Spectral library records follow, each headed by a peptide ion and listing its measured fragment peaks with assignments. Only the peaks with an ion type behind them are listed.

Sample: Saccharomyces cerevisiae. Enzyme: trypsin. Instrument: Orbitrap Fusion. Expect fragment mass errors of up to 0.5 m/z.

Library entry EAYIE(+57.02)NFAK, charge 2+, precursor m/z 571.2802
183.07 ... 19 [b2-H2O]
218.12 ... 54 [y2]
346.17 ... 83 [b3-H2O]
364.20 ... 54 [b3]
365.23 ... 118 [y3]
389.76 ... 118 [y6^2+]
459.25 ... 517 [b4-H2O]
460.22 ... 86 [b4-H2O M+1]
471.38 ... 275 [y7^2+]
479.32 ... 742 [y4]
480.23 ... 151 [y4 M+1]
562.23 ... 311 [parent-H2O^2+]
645.35 ... 455 [b5-H2O]
646.31 ... 113 [b5-H2O M+1]
663.35 ... 41 [b5]
665.37 ... 1000 [y5]
666.32 ... 203 [y5 M+1]
759.35 ... 25 [b6-H2O]
778.45 ... 297 [y6]
779.48 ... 111 [y6 M+1]
906.52 ... 108 [b7-H2O]
941.50 ... 145 [y7]
942.62 ... 44 [y7 M+1]
977.51 ... 166 [b8-H2O]
ID confidence: very likely

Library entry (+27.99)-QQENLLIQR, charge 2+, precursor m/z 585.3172
175.13 ... 74 [y1]
267.14 ... 38 [b2-H2O]
285.15 ... 88 [b2]
303.19 ... 704 [y2]
396.21 ... 52 [b3-H2O]
399.23 ... 36 [y3-NH3]
414.20 ... 87 [b3]
415.37 ... 23 [b3 M+1]
416.29 ... 1000 [y3]
417.26 ... 164 [y3 M+1]
507.30 ... 52 [y8^2+]
510.21 ... 55 [b4-H2O]
512.42 ... 46 [y4-NH3]
529.36 ... 549 [y4]
530.37 ... 114 [y4 M+1]
576.25 ... 692 [parent-H2O^2+]
641.32 ... 645 [b5]
737.33 ... 89 [b6-NH3]
754.35 ... 920 [b6]
755.37 ... 240 [b6 M+1]
756.43 ... 243 [y6]
757.49 ... 56 [y6 M+1]
850.44 ... 46 [b7-NH3]
867.50 ... 685 [b7]
885.57 ... 96 [y7]
886.59 ... 31 [y7 M+1]
ID confidence: very likely